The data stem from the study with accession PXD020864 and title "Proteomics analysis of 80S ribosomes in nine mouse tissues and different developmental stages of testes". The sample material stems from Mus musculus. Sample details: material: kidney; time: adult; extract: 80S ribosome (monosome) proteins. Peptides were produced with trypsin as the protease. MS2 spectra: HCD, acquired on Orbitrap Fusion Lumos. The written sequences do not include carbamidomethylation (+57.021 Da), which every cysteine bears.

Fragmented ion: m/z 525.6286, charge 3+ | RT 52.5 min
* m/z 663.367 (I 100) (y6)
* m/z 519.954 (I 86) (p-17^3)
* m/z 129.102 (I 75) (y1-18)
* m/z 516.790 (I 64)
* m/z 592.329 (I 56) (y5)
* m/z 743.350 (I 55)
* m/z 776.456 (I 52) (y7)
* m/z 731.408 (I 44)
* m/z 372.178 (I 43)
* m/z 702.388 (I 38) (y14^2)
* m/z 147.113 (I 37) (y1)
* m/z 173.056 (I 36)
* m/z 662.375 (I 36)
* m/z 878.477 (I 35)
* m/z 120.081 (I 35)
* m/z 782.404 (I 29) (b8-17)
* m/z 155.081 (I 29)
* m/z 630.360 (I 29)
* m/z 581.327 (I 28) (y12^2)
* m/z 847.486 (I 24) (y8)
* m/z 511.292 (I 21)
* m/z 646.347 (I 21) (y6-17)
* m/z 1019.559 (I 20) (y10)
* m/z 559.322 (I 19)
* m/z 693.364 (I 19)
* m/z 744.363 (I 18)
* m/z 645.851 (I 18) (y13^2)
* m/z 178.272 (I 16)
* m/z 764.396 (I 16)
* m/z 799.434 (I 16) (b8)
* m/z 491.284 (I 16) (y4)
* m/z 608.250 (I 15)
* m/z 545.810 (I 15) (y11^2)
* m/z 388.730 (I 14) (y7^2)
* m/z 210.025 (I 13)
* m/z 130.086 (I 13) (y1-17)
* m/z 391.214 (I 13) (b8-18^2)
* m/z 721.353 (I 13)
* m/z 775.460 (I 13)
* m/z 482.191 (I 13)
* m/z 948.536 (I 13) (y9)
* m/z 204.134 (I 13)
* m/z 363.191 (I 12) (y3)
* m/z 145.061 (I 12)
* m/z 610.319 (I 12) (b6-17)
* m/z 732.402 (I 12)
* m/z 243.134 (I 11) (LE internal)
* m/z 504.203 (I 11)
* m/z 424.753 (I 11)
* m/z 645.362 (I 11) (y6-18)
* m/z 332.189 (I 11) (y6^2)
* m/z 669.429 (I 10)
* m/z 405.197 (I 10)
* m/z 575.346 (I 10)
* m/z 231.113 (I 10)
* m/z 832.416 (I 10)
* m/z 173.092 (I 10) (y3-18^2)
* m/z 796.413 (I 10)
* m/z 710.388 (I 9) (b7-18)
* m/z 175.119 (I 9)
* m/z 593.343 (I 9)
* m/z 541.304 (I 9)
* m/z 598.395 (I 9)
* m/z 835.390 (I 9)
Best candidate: [Carbamyl]-KLEAAATALATKSEK
Chance of being right: 0.85
Close rivals: none close
PTMs: carbamylation on the N-terminus; Formula: C67H119N19O24; Bond coverage: 13 of 14; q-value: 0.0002; Protein match: Large ribosomal subunit protein uL4 (Rpl4, Q9D8E6); Position in protein: 353-367; Organism: Mus musculus; Observed mass: 1573.864 Da; Order not fixed by the main ion series: S13-E14